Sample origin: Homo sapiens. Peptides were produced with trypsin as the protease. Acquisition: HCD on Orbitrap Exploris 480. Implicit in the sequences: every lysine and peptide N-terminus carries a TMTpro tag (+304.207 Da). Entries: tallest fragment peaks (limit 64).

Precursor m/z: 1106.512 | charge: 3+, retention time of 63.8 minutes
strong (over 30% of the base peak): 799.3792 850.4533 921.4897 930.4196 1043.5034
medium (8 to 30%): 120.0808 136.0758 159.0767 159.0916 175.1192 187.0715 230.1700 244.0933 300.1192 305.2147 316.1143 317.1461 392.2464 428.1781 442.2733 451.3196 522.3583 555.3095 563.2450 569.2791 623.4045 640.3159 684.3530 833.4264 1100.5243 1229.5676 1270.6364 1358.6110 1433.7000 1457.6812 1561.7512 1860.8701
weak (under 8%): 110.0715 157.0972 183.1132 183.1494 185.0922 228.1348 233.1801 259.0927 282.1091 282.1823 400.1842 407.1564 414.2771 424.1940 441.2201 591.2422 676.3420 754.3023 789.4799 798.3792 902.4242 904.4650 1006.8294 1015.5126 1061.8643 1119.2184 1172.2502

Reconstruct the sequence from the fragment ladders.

Precursor neutral mass is 3316.514 Da (m/z 1106.512, charge state 3+).

y ladder, starting at 19.018 for water plus a proton, read from the C-terminus:
y1 175.1192: +156.1014 = R
y3 441.2201: +266.1009 = a gap (could be E + H, in either order)
y4 569.2791: +128.0590 = Q
y5 640.3159: +71.0368 = A
y7 850.4533: +210.1374 = a gap (could be L/I + P, in either order)
y8 921.4897: +71.0364 = A
y10 1270.6364: +349.1467 = a gap (could be W + Y, in either order)
y11 1433.7000: +163.0636 = Y
y12 1561.7512: +128.0512 = Q
y? 1860.8701: +299.1189 = a gap, left open
Taking the last y ion from MH+ leaves 1456.65 = a gap, left open

b series, reading in from the N-terminus, initial value a proton (1.007):
b1 392.2464: +391.2391 = S with the terminal +304.21
b2 555.3095: +163.0631 = Y
b3 684.3530: +129.0435 = E
b4 799.3792: +115.0262 = D
b5 930.4196: +131.0404 = M
b6 1043.5034: +113.0838 = L/I
b7 1100.5243: +57.0209 = G
b8 1229.5676: +129.0433 = E
b9 1358.6110: +129.0434 = E
b10 1457.6812: +99.0702 = V

Result: SYEDMLGEEV<299.1189>QY<349.1467>A<210.1374>AQ<266.1009>R, incomplete where a mass is shown. Read L as L or I.

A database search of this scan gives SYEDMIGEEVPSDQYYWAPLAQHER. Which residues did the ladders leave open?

PSD accounts for the 299.1189 gap (calc. 299.112).
YW accounts for the 349.1467 gap (calc. 349.143).
PL accounts for the 210.1374 gap (calc. 210.137).
HE accounts for the 266.1009 gap (calc. 266.102).
Calculated mass 3316.531 Da; observed 3316.514 Da.

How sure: 99%
What each peak is:
- y1+, 175.1192
- y3+, 441.2201
- y4+, 569.2791
- y5+, 640.3159
- y7+, 850.4533
- y8+, 921.4897
- y10+, 1270.6364
- y11+, 1433.7000
- y12+, 1561.7512
- y15+, 1860.8701
- b1+, 392.2464
- b2+, 555.3095
- b3+, 684.3530
- b4+, 799.3792
- b5+, 930.4196
- b6+, 1043.5034
- b7+, 1100.5243
- b8+, 1229.5676
- b9+, 1358.6110
- b10+, 1457.6812
- y3-NH3+, 424.1940
- y7-NH3+, 833.4264
- y8-NH3+, 904.4650
- a5+, 902.4242
- a6+, 1015.5126
- internal-PS-CO, 157.0972
- internal-GE-CO, 159.0767
- internal-PS, 185.0922
- internal-GE, 187.0715
- internal-DQ, 244.0933
- internal-EE, 259.0927
- internal-PSD-H2O, 282.1091
- internal-APL, 282.1823
- internal-PSD, 300.1192
- internal-GEE, 316.1143
- internal-DQY, 407.1564
- internal-PSDQ, 428.1781
- internal-PSDQY, 591.2422
- internal-PLAQHE, 676.3420
- internal-PSDQYY, 754.3023
- imm H, 110.0715
- imm Y, 136.0758
- imm W, 159.0916
- tag ion, 305.2147